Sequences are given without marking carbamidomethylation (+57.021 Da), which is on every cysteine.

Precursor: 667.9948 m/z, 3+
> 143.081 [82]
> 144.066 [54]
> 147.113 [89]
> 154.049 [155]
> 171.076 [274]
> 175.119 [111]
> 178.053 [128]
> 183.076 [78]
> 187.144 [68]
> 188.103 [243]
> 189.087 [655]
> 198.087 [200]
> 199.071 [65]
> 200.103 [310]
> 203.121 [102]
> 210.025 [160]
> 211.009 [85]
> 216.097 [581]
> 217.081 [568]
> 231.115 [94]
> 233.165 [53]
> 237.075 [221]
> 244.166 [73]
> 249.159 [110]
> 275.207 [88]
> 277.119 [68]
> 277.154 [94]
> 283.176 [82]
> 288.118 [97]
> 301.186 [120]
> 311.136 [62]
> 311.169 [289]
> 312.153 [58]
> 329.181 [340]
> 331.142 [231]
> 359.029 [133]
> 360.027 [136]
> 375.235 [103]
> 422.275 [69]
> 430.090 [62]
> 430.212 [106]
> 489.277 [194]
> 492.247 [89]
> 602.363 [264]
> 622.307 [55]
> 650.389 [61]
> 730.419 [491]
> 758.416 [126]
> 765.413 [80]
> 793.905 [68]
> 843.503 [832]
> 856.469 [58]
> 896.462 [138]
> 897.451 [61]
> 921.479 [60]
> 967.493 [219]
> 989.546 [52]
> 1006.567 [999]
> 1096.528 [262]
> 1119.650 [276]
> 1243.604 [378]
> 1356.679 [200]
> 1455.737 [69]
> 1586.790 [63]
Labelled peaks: 147.11 -> y1+ | 189.09 -> a2+ | 199.07 -> b2-H2O+ | 217.08 -> b2+ | 275.21 -> y2+ | 288.12 -> b3+ | 331.14 -> internal AQM | 422.28 -> y3+ | 430.21 -> internal AQMV | 622.31 -> y10++ | 650.39 -> y5+ | 765.41 -> y6+ | 793.91 -> y13++ | 896.46 -> y7+ | 967.49 -> y8+ | 1096.53 -> y9+ | 1243.60 -> y10+ | 1356.68 -> y11+ | 1455.74 -> y12+ | 1586.79 -> y13+
Best candidate: SEAQMVIFEAMDDLFKK 99%
Mods: none
Formula: C89H140N20O28S2
Mass error: +1.9 ppm
Matched intensity: 30%
Backbone bonds with an ion: 14 of 16
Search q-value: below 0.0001
Observed mass: 2000.963 Da
Stretches of unproven order: S1-E2, D13-L14

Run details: Species: Arabidopsis thaliana. The digesting enzyme was trypsin.